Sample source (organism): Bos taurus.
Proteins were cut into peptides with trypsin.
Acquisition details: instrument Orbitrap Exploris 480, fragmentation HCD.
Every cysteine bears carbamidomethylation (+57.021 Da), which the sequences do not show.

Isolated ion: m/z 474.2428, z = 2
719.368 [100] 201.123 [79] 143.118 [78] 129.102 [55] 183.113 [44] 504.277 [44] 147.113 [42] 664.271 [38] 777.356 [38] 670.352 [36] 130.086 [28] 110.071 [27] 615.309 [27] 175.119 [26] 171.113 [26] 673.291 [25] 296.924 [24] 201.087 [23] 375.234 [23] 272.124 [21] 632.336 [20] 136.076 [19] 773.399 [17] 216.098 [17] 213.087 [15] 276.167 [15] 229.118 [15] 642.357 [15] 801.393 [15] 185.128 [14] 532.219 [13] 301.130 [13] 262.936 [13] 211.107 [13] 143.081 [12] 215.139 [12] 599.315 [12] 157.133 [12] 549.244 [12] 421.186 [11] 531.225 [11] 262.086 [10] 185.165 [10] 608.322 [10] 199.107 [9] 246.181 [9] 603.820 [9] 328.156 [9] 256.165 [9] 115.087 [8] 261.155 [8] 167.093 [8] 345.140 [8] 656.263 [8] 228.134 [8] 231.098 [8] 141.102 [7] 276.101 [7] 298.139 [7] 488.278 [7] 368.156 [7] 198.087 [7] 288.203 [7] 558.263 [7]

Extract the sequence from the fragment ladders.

The neutral mass calculated from the precursor m/z 474.2428 and charge 2+ is 946.471 Da.

y series | from C-terminus | start H2O + H+ (19.018):
y1 175.119: +156.101 = R
y2 276.167: +101.048 = T
y3 375.234: +99.067 = V
y4 504.277: +129.043 = E
y5 632.336: +128.059 = Q
y6 719.368: +87.032 = S
From the last y ion up to MH+: 228.11 = a gap that fits D + L/I, or E + V, or M + P (order open)

These steps get as far as [gap 228.11]SQEVTR, leaving the gaps open.

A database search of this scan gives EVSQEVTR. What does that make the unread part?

- EV: calculated 228.111, observed 228.11
Peptide mass: 946.472 Da (calculated).

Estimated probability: 99%
Fragment ions:
175.119	y1
276.167	y2
375.234	y3
504.277	y4
632.336	y5
719.368	y6
229.118	b2
615.309	y5-17
211.107	b2-18
298.139	b3-18
201.123	a2
345.140	internal SQE